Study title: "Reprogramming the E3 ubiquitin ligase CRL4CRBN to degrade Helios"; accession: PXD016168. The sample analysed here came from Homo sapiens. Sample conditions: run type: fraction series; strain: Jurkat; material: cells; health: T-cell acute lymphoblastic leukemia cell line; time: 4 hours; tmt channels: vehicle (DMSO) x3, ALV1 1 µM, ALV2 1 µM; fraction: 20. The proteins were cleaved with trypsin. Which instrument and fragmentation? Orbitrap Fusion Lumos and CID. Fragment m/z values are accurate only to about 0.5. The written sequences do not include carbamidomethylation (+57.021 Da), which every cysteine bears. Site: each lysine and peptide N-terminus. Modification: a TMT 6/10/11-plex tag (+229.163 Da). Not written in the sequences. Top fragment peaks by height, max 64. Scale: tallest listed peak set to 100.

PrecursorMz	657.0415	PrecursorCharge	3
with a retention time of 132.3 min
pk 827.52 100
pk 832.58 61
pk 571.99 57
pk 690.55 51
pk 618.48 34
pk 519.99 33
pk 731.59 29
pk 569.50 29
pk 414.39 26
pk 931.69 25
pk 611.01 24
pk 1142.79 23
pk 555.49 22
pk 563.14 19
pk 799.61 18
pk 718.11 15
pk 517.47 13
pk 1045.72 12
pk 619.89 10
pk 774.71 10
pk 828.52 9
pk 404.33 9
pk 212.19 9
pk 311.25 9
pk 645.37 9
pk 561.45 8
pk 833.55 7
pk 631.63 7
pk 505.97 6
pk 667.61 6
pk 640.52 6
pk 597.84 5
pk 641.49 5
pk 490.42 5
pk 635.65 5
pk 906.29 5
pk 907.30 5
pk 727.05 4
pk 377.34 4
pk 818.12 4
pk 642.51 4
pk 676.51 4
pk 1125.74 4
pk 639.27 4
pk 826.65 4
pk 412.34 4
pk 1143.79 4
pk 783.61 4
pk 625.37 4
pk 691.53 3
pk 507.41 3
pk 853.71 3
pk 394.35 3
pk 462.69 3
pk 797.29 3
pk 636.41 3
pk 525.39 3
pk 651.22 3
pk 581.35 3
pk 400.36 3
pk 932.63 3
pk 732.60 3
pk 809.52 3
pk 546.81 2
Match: FLAEHPNVTLTISAAR
ID confidence: 99%
Molecular formula: C86[13C]4H146N23[15N]O25
Monoisotopic mass: 1968.0996 Da
Mass error: +1.6 ppm
Matched intensity: 69%
Bonds covered: 12 of 15
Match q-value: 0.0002
Marked peaks: 377.34 [b1]; 404.33 [y4]; 414.39 [b5^2+]; 490.42 [b2]; 517.47 [y5]; 519.99 [b7^2+]; 561.45 [b3]; 563.14 [y11-H2O^2+]; 569.50 [b8^2+]; 571.99 [y11^2+]; 611.01 [b9-H2O^2+]; 618.48 [y6]; 619.89 [b9^2+]; 640.52 [y12^2+]; 676.51 [b10^2+]; 690.55 [b4]; 691.53 [b4 isotope]; 718.11 [b11-H2O^2+]; 727.05 [b11^2+]; 731.59 [y7]; 732.60 [y7 isotope]; 774.71 [b12-H2O^2+]; 783.61 [b12^2+]; 797.29 [y15^2+]; 799.61 [a5]; 809.52 [b5-H2O]; 818.12 [b13-H2O^2+]; 832.58 [y8]; 833.55 [y8 isotope]; 931.69 [y9]; 932.63 [y9 isotope]; 1045.72 [y10]; 1125.74 [y11-NH3]; 1142.79 [y11]; 1143.79 [y11 isotope]